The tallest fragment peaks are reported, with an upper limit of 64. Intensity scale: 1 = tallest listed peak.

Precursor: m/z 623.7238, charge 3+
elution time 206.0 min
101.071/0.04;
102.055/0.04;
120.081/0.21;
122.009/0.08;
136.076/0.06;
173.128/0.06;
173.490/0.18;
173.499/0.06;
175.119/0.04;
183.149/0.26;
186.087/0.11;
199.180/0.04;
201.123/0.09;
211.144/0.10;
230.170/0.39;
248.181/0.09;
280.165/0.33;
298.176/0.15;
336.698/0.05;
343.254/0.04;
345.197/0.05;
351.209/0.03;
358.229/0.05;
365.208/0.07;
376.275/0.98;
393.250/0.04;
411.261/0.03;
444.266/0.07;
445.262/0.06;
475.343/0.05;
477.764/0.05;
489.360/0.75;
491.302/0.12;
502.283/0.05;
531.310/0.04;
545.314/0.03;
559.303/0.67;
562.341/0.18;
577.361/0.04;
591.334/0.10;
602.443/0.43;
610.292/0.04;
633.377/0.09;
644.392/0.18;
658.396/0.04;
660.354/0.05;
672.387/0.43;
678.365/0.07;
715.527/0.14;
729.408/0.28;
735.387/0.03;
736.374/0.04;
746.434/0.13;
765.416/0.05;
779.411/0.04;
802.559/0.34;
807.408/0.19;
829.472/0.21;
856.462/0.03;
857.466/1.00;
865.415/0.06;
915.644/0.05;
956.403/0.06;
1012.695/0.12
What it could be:
1. [TMT6plex]-GASGGIGQPLSLLLK[TMT6plex] (confidence 99%)
Modifications: a TMT 6/10/11-plex tag on the N-terminus and a TMT 6/10/11-plex tag on K15
Theoretical neutral mass: 1868.1501 Da
Mass error: -0.3 ppm
Share of listed intensity explained: 74%
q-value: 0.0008
Labelled peaks:
Imm-Q: 101.071
int. LS-CO: 173.128
int. PL-CO: 183.149
int. GQ: 186.087
int. LS: 201.123
int. PL: 211.144
tag ion: 230.170
int. PLS-H2O: 280.165
int. PLS: 298.176
b2: 358.229
y1: 376.275
int. PLSL: 411.261
b3: 445.262
y2: 489.360
b4: 502.283
a5: 531.310
b5: 559.303
y3: 602.443
a6: 644.392
b6: 672.387
y4: 715.527
b7: 729.408
y5: 802.559
a8: 829.472
b8: 857.466
y6: 915.644
y7: 1012.695

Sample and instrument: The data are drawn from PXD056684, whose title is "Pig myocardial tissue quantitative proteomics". Taxon: Sus scrofa domesticus. Proteolytic enzyme: trypsin. Precursors were fragmented using HCD; instrument: Orbitrap Fusion.